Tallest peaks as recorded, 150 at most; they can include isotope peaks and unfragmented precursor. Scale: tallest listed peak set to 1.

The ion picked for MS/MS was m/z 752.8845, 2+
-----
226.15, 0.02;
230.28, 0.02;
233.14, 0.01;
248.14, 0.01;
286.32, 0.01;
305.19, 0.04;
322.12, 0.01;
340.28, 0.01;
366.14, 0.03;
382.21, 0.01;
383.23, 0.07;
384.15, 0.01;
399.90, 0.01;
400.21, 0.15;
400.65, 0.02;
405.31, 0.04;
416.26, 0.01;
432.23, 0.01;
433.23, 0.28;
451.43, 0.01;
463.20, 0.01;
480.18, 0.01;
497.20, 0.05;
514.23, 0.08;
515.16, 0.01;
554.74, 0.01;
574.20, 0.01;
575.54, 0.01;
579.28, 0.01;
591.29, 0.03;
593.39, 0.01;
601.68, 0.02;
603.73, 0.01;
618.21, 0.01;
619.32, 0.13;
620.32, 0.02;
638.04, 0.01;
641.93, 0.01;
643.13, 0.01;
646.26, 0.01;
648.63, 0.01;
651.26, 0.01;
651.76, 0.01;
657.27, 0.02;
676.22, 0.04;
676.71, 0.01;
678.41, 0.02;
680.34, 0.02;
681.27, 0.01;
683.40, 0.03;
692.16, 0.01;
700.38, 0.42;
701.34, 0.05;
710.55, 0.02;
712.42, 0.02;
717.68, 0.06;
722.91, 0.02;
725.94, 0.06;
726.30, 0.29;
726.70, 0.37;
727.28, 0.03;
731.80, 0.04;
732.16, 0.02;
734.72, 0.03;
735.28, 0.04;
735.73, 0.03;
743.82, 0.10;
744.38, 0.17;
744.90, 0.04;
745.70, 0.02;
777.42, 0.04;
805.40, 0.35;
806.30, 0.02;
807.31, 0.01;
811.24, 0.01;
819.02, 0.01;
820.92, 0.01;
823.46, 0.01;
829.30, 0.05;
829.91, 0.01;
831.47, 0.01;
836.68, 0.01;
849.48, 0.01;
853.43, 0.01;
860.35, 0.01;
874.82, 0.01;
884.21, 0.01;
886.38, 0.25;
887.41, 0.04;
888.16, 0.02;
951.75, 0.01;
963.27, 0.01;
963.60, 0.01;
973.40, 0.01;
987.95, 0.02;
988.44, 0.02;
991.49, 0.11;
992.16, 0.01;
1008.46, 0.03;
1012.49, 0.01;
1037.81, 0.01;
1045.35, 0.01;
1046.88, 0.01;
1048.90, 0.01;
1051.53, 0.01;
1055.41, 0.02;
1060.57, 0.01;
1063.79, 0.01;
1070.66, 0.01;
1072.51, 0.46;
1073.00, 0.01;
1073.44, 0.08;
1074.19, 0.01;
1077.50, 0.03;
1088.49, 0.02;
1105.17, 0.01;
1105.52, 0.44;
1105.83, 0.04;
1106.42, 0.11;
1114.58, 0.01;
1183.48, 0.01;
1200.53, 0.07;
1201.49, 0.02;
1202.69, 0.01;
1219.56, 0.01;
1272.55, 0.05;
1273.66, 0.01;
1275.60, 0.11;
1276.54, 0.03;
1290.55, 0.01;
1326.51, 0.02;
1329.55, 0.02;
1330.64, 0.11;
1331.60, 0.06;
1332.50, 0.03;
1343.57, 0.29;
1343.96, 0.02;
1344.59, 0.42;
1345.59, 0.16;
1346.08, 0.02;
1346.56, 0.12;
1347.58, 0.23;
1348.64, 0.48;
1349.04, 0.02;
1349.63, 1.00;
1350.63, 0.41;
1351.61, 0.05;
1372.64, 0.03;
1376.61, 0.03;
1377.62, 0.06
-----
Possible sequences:
  [TMTpro]-QWGEWNPQR | high
Precursor mass error: +0.1 ppm
Bond coverage: 7 of 8
Observed mass: 1503.754 Da
Peak identities: {"383.23": "y3-NH3", "384.15": "y3-NH3 isotope", "400.21": "y3", "405.31": "a1", "433.23": "b1", "497.20": "y4-NH3", "514.23": "y4", "515.16": "y4 isotope", "591.29": "a2", "619.32": "b2", "620.32": "b2 isotope", "676.22": "b3", "683.40": "y5-NH3", "700.38": "y5", "701.34": "y5 isotope", "743.82": "p-H2O++", "777.42": "a4", "805.40": "b4", "806.30": "b4 isotope", "829.30": "y6", "886.38": "y7", "887.41": "y7 isotope", "991.49": "b5", "1055.41": "y8-NH3", "1072.51": "y8", "1077.50": "a6", "1105.52": "b6", "1330.64": "b8", "1331.60": "b8 isotope"}

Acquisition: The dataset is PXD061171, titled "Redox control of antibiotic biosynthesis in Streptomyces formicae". This one is from Streptomyces formicae. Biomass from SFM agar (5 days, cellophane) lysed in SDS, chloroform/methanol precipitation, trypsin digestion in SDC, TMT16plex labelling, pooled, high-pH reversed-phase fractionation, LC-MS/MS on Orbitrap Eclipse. Conditions of this sample: material: whole-cell biomass; medium: SFM agar; time: 5 days growth. The proteins had been digested by trypsin. The measurements used Orbitrap Eclipse as the mass spectrometer and CID for fragmentation. Fragment masses are of low resolution, good to about 0.5 m/z.